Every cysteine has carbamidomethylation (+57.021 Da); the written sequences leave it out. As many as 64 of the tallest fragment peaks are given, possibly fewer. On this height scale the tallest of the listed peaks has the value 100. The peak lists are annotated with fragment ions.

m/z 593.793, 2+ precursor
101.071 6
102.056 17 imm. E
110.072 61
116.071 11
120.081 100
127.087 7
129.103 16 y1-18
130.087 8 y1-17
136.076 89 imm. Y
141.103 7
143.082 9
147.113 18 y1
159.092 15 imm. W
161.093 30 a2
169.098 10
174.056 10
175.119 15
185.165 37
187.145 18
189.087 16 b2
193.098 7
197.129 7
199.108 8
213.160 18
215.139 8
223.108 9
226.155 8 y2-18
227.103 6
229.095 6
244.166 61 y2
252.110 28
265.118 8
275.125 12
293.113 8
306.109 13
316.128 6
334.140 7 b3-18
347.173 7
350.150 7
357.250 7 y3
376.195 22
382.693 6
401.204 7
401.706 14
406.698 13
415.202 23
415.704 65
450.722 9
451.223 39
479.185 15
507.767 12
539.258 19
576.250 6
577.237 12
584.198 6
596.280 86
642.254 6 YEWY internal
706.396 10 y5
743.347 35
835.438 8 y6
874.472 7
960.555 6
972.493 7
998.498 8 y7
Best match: TSYEWYIPK, probability 99%
Formula: C58H79N11O16
Calculated mass: 1185.5706 Da
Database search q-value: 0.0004

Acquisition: Sample conditions: organism: Gallus gallus; fraction: high-pH fraction 7. Proteolysis: trypsin. Fragmentation was carried out by HCD, with Q Exactive as the instrument.